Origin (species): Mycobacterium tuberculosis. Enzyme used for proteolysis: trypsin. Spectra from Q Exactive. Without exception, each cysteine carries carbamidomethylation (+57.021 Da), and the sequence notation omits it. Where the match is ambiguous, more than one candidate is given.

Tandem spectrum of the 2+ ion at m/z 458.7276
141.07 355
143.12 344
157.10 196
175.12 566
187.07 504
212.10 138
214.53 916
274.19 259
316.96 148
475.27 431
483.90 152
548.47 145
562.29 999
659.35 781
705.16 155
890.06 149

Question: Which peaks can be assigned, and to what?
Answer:
ion	m/z
y(1)	175.12
y(5)	475.27
y(6)	562.29
y(7)	659.35
b(2)	187.07

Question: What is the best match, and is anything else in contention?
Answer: ADAPSGTAAR
Chance of being right: 99%

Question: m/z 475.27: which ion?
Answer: Ion y(5) is the peak at m/z 475.27: the last 5 residues (GTAAR), charge 1+.